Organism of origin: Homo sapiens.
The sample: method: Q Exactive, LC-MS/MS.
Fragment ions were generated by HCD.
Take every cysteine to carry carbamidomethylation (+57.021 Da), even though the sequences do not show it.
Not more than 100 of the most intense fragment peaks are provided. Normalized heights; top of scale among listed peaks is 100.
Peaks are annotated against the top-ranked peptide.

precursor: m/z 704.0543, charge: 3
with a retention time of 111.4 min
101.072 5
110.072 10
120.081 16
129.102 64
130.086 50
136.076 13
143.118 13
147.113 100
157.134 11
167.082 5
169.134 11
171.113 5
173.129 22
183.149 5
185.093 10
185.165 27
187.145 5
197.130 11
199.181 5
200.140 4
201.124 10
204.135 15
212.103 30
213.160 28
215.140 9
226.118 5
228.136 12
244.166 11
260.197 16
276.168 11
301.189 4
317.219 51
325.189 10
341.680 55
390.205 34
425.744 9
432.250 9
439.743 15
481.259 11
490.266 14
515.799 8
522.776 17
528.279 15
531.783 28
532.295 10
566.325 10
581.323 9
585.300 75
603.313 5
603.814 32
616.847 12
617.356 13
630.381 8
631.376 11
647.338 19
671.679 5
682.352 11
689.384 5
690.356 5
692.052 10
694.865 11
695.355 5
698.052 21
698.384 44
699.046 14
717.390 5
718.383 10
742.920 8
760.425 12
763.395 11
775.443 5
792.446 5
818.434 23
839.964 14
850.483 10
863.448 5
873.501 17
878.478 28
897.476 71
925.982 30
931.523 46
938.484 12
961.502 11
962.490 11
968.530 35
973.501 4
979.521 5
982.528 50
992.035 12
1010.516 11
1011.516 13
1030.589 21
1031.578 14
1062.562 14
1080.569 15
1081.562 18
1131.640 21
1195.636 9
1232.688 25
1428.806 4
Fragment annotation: 147.113 (y1), 260.197 (y2), 317.219 (y3), 432.250 (y4), 717.390 (y6), 818.434 (y7), 931.523 (y8), 1030.589 (y9), 515.799 (y9++), 1131.640 (y10), 566.325 (y10++), 1232.688 (y11), 616.847 (y11++), 1428.806 (y13), 528.279 (b4), 585.300 (b5), 682.352 (b6), 341.680 (b6++), 390.205 (b7++), 878.478 (b8), 439.743 (b8++), 979.521 (b9), 490.266 (b9++), 1080.569 (b10), 775.443 (b14++), 839.964 (b15++), 897.476 (b16++), 925.982 (b17++), 982.528 (b18++), 129.102 (y1-H2O), 130.086 (y1-NH3), 968.530 (y18-H2O++), 962.490 (b9-NH3), 481.259 (b9-H2O++), 1062.562 (b10-H2O), 531.783 (b10-H2O++), 581.323 (b11-H2O++), 850.483 (a8), 698.052 (precursor-H2O+++), 698.384 (precursor-NH3+++), 143.118 (internal-GL-CO), 169.134 (internal-PV-CO), 171.113 (internal-GL), 173.129 (internal-VT-CO), 185.165 (internal-VL-CO), 187.145 (internal-LT-CO), 197.130 (internal-PV), 201.124 (internal-VT), 213.160 (internal-VL), 215.140 (internal-LT)
Ranked matches:
#1 RLEEGPPVTTVLTREDGLK - confident
Mods: none
Theoretical neutral mass: 2109.1430 Da
Error: -0.9 ppm
Share of listed intensity explained: 70%
Bond coverage: 15 of 18
Protein's organism: Homo sapiens
Measured neutral mass: 2109.141 Da
Residues whose order the peaks leave open: R1-E4